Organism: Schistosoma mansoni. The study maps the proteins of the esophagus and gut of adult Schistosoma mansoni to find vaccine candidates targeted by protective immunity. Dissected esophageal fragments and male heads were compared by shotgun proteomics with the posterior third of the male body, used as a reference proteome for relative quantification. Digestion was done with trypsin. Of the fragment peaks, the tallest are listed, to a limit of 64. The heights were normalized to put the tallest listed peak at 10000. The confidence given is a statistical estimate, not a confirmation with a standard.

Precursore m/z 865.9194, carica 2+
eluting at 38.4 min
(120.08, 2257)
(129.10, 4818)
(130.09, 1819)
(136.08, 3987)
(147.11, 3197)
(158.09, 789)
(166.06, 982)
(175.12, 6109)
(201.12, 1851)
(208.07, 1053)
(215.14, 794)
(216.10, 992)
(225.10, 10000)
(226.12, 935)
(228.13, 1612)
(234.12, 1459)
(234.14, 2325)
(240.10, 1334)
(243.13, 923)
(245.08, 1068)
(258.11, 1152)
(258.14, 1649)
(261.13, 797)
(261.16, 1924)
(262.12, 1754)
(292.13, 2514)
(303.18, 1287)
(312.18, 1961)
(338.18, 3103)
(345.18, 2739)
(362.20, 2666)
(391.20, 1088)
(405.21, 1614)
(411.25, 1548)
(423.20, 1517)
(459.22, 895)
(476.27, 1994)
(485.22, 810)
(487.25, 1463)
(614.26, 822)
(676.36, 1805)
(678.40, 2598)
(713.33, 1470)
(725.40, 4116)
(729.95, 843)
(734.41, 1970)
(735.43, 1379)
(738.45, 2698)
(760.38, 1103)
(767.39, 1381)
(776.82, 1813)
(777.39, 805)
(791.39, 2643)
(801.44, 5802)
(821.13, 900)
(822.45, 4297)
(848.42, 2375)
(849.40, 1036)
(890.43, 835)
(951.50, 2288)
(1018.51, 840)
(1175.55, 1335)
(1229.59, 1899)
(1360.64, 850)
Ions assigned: y1 (147.11), y3 (362.20), y7 (676.36), y8 (791.39), y10 (1018.51), b2 (225.10), b3 (338.18), b4 (485.22), b5 (614.26), b6 (713.33), y1-18 (129.10), y1-17 (130.09), y2-17 (258.14), y3-17 (345.18), y12-17 (1229.59), b7-64 (777.39), int. GGT (216.10)
Top hit: SHIM[+15.9949]EVQVN[+0.9840]GGTVSQK
Confidence: 99%
Mods: oxidation on M4 and deamidation on N9
Elemental formula: C71H119N21O27S
Share of listed intensity explained: 33%
Cleavages seen: 9 of 15
Protein match: Putative 60s ribosomal protein L3 (A0A3Q0KFH7)
Position in protein: 178-193
Neutral mass: 1729.824 Da
Stretches of unproven order: S1-H2, Q7-V8, G10-V13, S14-Q15